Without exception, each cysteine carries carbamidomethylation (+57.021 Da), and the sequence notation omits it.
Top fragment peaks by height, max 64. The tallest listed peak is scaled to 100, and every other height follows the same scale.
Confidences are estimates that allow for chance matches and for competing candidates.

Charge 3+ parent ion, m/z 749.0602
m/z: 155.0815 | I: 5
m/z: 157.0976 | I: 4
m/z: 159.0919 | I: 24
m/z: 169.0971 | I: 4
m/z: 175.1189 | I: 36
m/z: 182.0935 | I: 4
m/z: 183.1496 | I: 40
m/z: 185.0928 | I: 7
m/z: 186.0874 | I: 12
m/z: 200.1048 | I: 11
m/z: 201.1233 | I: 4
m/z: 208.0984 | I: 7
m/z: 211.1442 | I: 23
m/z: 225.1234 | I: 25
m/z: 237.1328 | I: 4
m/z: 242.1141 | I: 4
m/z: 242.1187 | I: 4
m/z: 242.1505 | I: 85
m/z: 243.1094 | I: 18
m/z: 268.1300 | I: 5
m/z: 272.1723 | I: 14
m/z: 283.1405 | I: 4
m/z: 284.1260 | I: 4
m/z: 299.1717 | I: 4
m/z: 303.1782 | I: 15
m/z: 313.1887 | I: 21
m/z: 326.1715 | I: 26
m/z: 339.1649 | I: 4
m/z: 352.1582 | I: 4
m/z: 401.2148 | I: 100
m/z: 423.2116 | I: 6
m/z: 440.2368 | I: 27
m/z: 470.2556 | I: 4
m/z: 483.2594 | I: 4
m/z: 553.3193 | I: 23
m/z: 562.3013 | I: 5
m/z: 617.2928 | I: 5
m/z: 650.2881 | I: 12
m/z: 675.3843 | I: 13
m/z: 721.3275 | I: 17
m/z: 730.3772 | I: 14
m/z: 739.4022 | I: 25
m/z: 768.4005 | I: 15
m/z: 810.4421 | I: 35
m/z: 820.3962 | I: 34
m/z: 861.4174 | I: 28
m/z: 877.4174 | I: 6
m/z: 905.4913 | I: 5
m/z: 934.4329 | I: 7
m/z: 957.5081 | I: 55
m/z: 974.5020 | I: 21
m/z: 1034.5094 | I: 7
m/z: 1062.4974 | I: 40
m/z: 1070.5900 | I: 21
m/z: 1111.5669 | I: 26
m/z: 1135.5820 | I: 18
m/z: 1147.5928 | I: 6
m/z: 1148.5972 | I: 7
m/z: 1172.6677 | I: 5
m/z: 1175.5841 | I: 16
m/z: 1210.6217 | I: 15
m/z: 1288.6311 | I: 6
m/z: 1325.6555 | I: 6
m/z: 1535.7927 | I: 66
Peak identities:
* 957.51 = y7
* 1062.50 = b10
* 175.12 = y1
* 810.44 = y6
* 820.40 = b7
* 440.24 = y3
* 739.40 = y5
* 159.09 = imm. W
* 553.32 = y4
* 1070.59 = y8
* 243.11 = int(GGQ)
* 721.33 = b6
* 1175.58 = b11
* 303.18 = y2
* 650.29 = b5
* 934.43 = b9
* 1034.51 = a10
* 1148.60 = a11 13C
* 1147.59 = a11
* 877.42 = b8
* 423.21 = y3-NH3
* 352.16 = b6-H2O^2+
* 299.17 = int(GQL)
Sequence: TRNYDAVGGQLLFAWLHQR [almost certain, 99%]
PTMs: none | Molecular formula: C102H153N31O27 | Matched intensity: 40% | Bonds covered: 14 of 18 | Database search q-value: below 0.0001 | Stretches of unproven order: T1-D5
Apparently also in the isolation window: IQATSPIPLDVHLMITDPER (3+, m/z 749.40): b2 242.15, b3 313.19, y3 401.21, y5 617.29, y6 730.38, y7 861.42, y8 974.50, y10 1210.62, y11 1325.66, y13 1535.79

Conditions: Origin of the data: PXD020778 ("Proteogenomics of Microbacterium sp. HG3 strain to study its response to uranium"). Source organism: Microbacterium sp. Experimental condition: strain: HG3. Digestion was done with trypsin. What were the spectra measured on? Q Exactive HF.